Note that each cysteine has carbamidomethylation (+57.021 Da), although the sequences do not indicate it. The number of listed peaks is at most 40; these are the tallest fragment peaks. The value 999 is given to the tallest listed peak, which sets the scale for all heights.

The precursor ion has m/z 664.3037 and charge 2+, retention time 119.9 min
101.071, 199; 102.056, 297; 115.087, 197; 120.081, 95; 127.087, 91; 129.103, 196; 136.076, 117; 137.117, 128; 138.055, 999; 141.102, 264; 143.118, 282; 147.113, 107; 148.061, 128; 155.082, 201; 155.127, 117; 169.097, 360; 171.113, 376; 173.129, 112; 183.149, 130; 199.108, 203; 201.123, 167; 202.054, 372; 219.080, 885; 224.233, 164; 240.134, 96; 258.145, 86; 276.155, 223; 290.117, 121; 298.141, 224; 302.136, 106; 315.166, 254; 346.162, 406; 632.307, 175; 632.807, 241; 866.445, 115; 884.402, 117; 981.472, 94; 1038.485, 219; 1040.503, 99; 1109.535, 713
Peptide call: AM[+15.9949]AGDFVNMVEK (near certain)
Modifications: oxidation on M2
Mass error: -1.5 ppm
Matched intensity: 40%
Cleavages seen: 6 of 11
From protein: 60 kDa heat shock protein, mitochondrial (HSPD1, P10809)
Location: 505-516
Marked peaks:
imm. E	102.056
imm. F	120.081
y1-H2O	129.103
y1	147.113
b2-CH4SO	155.082
b2	219.080
y2-H2O	258.145
y2	276.155
b3	290.117
p-CH4SO++	632.307
p-CH4SO++ M+1	632.807
y7	866.445
y8	981.472
y9	1038.485
y10	1109.535

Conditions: Sample source (organism): Homo sapiens. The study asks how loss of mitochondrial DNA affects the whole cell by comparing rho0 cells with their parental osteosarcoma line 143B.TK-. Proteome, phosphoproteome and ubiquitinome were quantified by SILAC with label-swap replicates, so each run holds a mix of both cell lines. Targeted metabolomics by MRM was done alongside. Conditions of this sample: material: cells; strain: 143B.TK- and its rho0 derivative (mixed); method: SILAC labelling, Q Exactive; silac mix: rho0 cells versus parental 143B.TK- cells. Fragmentation technique: HCD.